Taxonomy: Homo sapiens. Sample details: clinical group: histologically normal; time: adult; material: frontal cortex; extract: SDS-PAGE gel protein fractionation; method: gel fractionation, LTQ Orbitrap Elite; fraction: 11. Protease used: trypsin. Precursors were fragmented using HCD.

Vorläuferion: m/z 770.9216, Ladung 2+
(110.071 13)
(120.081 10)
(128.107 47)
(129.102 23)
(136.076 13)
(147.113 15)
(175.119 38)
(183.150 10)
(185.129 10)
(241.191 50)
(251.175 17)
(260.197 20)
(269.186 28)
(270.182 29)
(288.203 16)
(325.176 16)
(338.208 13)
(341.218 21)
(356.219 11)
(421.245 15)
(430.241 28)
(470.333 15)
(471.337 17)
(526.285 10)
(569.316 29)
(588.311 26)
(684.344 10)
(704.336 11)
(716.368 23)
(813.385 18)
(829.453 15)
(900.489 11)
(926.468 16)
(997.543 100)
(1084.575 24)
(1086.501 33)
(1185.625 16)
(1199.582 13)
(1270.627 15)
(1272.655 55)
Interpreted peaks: 128.107 [a1] | 175.119 [y1] | 185.129 [internal AL] | 241.191 [a2] | 251.175 [b2-H2O] | 269.186 [b2] | 338.208 [b3-H2O] | 356.219 [b3] | 430.241 [y4] | 526.285 [b5-H2O] | 588.311 [y6] | 716.368 [y7] | 829.453 [y8] | 900.489 [y9] | 997.543 [y10] | 1084.575 [y11] | 1185.625 [y12] | 1272.655 [y13]
Top hit: (+42.01)-LLSTSPALQGTPASR
Confidence: confident, 99%
Alternatives: -
Formula: C66H113N19O23 | Calculated monoisotopic mass: 1539.8257 Da | Precursor error: +1.9 ppm | Intensity explained: 58% | Backbone bonds with an ion: 10 of 14 | Taxon: Homo sapiens